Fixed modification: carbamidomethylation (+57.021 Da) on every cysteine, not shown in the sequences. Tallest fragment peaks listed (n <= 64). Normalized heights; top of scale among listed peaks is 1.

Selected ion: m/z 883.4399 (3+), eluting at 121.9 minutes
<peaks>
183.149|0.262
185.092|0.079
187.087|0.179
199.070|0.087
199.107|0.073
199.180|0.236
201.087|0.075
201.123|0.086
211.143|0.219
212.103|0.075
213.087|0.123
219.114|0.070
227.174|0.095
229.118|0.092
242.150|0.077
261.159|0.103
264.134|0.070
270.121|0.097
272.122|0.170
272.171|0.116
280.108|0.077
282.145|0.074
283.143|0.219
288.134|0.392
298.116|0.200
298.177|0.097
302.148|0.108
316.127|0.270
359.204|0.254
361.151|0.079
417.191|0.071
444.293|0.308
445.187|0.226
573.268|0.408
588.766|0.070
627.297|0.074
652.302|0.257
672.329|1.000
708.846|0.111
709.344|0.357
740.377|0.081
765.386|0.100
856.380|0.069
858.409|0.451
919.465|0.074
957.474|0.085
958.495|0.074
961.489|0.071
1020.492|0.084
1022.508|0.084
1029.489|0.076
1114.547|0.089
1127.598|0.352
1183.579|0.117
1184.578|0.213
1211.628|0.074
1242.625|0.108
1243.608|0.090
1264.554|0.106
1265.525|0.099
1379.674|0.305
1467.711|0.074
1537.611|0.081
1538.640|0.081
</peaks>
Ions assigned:
| m/z | ion |
|---|---|
| 359.204 | y3 +PSR |
| 672.329 | y6 +PSE |
| 858.409 | y7 +W |
| 957.474 | y8 +V |
| 1127.598 | y10 +GL |
| 1242.625 | y11 +D |
| 1379.674 | y12 +H |
| 316.127 | b2 +EW |
| 298.116 | b2-H2O |
| 445.187 | b3-H2O |
| 288.134 | a2 |
First choice: EWFATFLFVQHDGLVWPSEPSR (0.90)
Molecular formula: C127H174N30O33; Calculated mass: 2647.2860 Da; Error: +4.5 ppm; Intensity explained: 36%; Bonds covered: 8 of 21; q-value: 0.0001; Residues whose order the peaks leave open: E1-W2, F3-Q10, G13-L14, P17-E19, P20-R22

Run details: Species: Homo sapiens. Sample details: strain: UM-UC-3; material: cultured cells; genotype: empty vector control; health: urothelial carcinoma; medium: DMEM GlutaMAX with 10% fetal calf serum. Protein cleavage by trypsin. How were the spectra acquired? On Q Exactive, using HCD.